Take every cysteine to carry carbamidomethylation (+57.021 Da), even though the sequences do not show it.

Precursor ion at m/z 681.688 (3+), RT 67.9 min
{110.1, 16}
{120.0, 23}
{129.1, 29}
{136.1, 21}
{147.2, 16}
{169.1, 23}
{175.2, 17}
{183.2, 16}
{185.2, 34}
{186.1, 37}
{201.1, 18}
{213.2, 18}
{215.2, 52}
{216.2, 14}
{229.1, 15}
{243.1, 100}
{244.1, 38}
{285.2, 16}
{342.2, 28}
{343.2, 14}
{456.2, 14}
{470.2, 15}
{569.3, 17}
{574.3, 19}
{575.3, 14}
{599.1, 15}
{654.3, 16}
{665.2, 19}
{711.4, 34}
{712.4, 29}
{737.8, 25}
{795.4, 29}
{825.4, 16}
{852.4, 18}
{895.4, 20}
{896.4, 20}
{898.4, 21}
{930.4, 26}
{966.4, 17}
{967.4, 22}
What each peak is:
| m/z | ion |
|---|---|
| 175.2 | y1 |
| 574.3 | y5 |
| 711.4 | y6 |
| 895.4 | y8 |
| 966.4 | y9 |
| 737.8 | y13++ |
| 243.1 | b2 |
| 342.2 | b3 |
| 456.2 | y4-NH3 |
| 215.2 | a2 |
| 110.1 | Imm-H |
| 136.1 | Imm-Y |
Assignment: LEVLDYDTQAAIHTGQIR (90%)
Elemental formula: C89H143N25O30
Monoisotopic mass: 2042.0433 Da
Intensity explained: 38%
Cleavages seen: 8 of 17
Neutral mass: 2042.042 Da
Order not fixed by the main ion series: L1-E2, L4-D5, Y6-Q9, A11-I12, T14-I17

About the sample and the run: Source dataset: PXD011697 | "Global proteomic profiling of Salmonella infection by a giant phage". Origin (species): Salmonella phage SPN3US. The study asks whether mass spectrometry can characterise the proteome of the giant Salmonella phage SPN3US during liquid infection of Salmonella Typhimurium. Cultures were infected with phage or mock-infected with buffer and sampled at several time points after infection. Whole-cell proteins were separated by SDS-PAGE and each lane was cut into slices for LC-MS/MS. Sample details: material: cells; medium: M9CA medium with glucose. Digestion protease: trypsin. The measurements were made on Orbitrap Fusion Lumos. Fragments were measured at unit resolution, so match them within 0.5 m/z.